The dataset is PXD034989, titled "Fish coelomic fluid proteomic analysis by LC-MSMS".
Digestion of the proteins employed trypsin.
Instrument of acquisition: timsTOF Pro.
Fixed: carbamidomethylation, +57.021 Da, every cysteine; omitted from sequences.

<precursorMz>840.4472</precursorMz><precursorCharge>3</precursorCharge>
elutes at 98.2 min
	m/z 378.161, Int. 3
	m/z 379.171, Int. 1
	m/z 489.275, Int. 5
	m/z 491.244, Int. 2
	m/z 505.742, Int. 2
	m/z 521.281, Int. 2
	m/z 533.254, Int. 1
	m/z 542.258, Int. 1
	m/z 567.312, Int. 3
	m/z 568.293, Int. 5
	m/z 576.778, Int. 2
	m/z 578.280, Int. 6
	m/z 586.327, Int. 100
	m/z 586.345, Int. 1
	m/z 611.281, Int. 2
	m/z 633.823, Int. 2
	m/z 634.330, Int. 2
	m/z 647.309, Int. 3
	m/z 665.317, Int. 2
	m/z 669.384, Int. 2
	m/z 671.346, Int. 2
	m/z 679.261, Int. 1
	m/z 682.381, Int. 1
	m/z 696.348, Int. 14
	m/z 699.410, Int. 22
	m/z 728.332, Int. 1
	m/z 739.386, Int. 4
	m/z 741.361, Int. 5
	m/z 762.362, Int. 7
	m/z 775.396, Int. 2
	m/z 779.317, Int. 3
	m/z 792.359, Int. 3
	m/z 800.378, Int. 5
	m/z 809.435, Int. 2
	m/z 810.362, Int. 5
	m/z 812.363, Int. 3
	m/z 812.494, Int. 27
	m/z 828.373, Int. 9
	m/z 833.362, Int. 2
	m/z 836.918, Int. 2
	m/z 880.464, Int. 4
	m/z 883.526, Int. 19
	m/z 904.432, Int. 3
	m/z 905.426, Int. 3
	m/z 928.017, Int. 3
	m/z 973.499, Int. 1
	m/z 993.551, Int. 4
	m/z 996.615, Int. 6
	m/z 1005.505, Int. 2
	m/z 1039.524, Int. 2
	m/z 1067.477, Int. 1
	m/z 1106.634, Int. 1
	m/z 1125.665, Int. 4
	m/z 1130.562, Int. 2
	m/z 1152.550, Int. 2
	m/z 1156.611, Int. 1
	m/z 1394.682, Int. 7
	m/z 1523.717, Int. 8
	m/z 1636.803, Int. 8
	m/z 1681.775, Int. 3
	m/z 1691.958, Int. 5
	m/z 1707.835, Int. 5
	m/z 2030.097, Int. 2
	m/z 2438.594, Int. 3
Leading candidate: TEFLSSYPLNIEEIALIPGSLGR [secure, 99%]
Mods: none
Error: -4.8 ppm
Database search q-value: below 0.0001
Protein: Ectonucleotide pyrophosphatase/phosphodiesterase 2 (LOC116055694, A0A8C9XMB3)
Observed mass: 2518.320 Da
Labelled peaks:
	m/z 378.161, Int. 3 <b3>
	m/z 379.171, Int. 1 <?>
	m/z 489.275, Int. 5 <y5>
	m/z 491.244, Int. 2 <b4>
	m/z 505.742, Int. 2 <?>
	m/z 521.281, Int. 2 <?>
	m/z 533.254, Int. 1 <?>
	m/z 542.258, Int. 1 <?>
	m/z 567.312, Int. 3 <internal PLNIE>
	m/z 568.293, Int. 5 <?>
	m/z 576.778, Int. 2 <?>
	m/z 578.280, Int. 6 <b5>
	m/z 586.327, Int. 100 <y6>
	m/z 586.345, Int. 1 <?>
	m/z 611.281, Int. 2 <?>
	m/z 633.823, Int. 2 <?>
	m/z 634.330, Int. 2 <?>
	m/z 647.309, Int. 3 <?>
	m/z 665.317, Int. 2 <b6>
	m/z 669.384, Int. 2 <?>
	m/z 671.346, Int. 2 <?>
	m/z 679.261, Int. 1 <?>
	m/z 682.381, Int. 1 <y7-NH3>
	m/z 696.348, Int. 14 <internal PLNIEE>
	m/z 699.410, Int. 22 <y7>
	m/z 728.332, Int. 1 <?>
	m/z 739.386, Int. 4 <?>
	m/z 741.361, Int. 5 <?>
	m/z 762.362, Int. 7 <?>
	m/z 775.396, Int. 2 <?>
	m/z 779.317, Int. 3 <?>
	m/z 792.359, Int. 3 <?>
	m/z 800.378, Int. 5 <a7>
	m/z 809.435, Int. 2 <?>
	m/z 810.362, Int. 5 <b7-H2O>
	m/z 812.363, Int. 3 <?>
	m/z 812.494, Int. 27 <y8>
	m/z 828.373, Int. 9 <b7>
	m/z 833.362, Int. 2 <?>
	m/z 836.918, Int. 2 <?>
	m/z 880.464, Int. 4 <?>
	m/z 883.526, Int. 19 <y9>
	m/z 904.432, Int. 3 <?>
	m/z 905.426, Int. 3 <?>
	m/z 928.017, Int. 3 <y17++>
	m/z 973.499, Int. 1 <?>
	m/z 993.551, Int. 4 <?>
	m/z 996.615, Int. 6 <y10>
	m/z 1005.505, Int. 2 <?>
	m/z 1039.524, Int. 2 <?>
	m/z 1067.477, Int. 1 <?>
	m/z 1106.634, Int. 1 <?>
	m/z 1125.665, Int. 4 <y11>
	m/z 1130.562, Int. 2 <?>
	m/z 1152.550, Int. 2 <b10>
	m/z 1156.611, Int. 1 <?>
	m/z 1394.682, Int. 7 <b12>
	m/z 1523.717, Int. 8 <b13>
	m/z 1636.803, Int. 8 <b14>
	m/z 1681.775, Int. 3 <?>
	m/z 1691.958, Int. 5 <y16>
	m/z 1707.835, Int. 5 <b15>
	m/z 2030.097, Int. 2 <?>
	m/z 2438.594, Int. 3 <?>